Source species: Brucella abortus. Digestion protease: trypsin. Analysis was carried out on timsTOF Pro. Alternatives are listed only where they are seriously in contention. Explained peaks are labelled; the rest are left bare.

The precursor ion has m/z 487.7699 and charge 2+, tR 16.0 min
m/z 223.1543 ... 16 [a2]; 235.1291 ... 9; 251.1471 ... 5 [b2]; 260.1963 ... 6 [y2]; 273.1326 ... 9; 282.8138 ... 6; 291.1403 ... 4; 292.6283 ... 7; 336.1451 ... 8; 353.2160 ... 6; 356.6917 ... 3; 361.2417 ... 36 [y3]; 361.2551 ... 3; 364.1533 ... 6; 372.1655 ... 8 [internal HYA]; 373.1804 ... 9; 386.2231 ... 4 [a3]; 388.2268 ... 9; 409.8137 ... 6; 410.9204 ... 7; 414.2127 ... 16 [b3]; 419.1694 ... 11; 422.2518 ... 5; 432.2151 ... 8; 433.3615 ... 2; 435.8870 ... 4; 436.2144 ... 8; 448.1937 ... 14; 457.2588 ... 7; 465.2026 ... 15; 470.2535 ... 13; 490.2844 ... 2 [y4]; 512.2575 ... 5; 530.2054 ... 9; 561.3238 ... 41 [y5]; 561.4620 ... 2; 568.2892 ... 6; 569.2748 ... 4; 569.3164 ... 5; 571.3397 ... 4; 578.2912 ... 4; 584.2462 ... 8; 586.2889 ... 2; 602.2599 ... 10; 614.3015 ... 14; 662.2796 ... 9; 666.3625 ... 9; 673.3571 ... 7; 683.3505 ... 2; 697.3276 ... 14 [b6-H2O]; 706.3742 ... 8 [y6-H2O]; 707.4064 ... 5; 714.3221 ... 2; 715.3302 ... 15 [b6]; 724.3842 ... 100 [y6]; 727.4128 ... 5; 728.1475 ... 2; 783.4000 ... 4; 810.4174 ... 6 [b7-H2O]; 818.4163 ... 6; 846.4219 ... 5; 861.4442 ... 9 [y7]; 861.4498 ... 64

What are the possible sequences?
1. LHYAETLK | almost certain